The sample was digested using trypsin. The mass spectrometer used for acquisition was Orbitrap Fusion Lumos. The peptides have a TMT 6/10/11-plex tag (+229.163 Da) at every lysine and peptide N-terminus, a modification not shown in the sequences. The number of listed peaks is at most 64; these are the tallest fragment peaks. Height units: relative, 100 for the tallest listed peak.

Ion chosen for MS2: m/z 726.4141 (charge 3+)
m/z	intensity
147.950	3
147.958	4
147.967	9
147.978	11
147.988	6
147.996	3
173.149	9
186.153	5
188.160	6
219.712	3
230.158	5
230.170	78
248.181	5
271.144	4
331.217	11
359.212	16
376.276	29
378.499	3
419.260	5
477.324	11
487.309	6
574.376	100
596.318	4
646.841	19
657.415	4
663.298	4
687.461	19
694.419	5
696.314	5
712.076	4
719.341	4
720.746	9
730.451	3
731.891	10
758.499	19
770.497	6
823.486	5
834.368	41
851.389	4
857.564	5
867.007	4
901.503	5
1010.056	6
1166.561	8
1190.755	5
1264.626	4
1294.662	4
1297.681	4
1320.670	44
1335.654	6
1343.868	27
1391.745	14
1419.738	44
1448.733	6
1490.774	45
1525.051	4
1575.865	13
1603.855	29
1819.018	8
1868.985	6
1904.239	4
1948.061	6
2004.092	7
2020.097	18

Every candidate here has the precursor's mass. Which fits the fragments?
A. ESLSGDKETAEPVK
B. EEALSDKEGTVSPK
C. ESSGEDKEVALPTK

Answer: C
b and y ion matches: 3 for A, 3 for B and 16 for C.

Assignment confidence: firm, 99%
Peak assignments: 376.276 = y1; 477.324 = y2; 574.376 = y3; 687.461 = y4; 758.499 = y5; 857.564 = y6; 1343.868 = y8; 1819.018 = y13; 359.212 = b1; 719.341 = b5; 834.368 = b6; 596.318 = b7 2+; 1320.670 = b8; 1419.738 = b9; 1490.774 = b10; 1603.855 = b11; 230.158 = y2-H2O 2+; 901.503 = y13-NH3 2+; 331.217 = a1; 1391.745 = a9; 1575.865 = a11; 720.746 = parent-NH3 3+; 487.309 = internal KE; 657.415 = internal KEVA; 230.170 = tag ion